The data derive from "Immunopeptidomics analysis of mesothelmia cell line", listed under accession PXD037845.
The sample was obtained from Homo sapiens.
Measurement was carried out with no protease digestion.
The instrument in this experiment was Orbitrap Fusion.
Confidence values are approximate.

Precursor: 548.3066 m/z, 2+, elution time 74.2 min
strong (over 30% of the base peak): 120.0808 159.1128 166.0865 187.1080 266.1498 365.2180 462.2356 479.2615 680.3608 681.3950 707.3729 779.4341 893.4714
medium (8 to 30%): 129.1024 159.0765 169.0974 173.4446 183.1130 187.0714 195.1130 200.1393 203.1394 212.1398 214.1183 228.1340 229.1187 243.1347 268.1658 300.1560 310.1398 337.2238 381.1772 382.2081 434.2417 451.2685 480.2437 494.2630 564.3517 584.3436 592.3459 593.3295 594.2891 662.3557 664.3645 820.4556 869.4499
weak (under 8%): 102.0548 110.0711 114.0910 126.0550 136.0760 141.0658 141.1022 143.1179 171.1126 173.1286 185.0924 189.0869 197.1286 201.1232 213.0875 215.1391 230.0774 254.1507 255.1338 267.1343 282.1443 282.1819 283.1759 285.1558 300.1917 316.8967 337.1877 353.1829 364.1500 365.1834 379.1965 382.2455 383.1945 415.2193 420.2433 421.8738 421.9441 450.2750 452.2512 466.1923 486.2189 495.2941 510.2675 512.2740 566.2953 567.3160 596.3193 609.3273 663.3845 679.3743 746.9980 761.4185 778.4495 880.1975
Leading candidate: SVIDPPAVNLA (confidence 99%)
Molecular formula: C49H82N12O16
Error: +1.3 ppm
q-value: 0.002
Organism: Homo sapiens
Observed mass: 1094.599 Da
Order taken from the database: S1-V2, L10-A11
Explained peaks:
159.1128	a2
169.0974	b2-H2O
187.1080	b2
203.1394	y2
266.1498	int. PPA
268.1658	int. PAV
282.1819	b3-H2O
285.1558	int. AVN
300.1560	y3-NH3
300.1917	b3
310.1398	int. DPP
365.2180	int. PPAV
381.1772	int. DPPA
382.2081	int. PAVN
415.2193	b4
479.2615	int. PPAVN
494.2630	b5-H2O
495.2941	int. PAVNL
512.2740	b5
567.3160	y6-NH3
584.3436	y6
592.3459	int. PPAVNL
609.3273	b6
662.3557	b7-H2O
664.3645	y7-NH3
680.3608	b7
681.3950	y7
761.4185	b8-H2O
779.4341	b8
893.4714	b9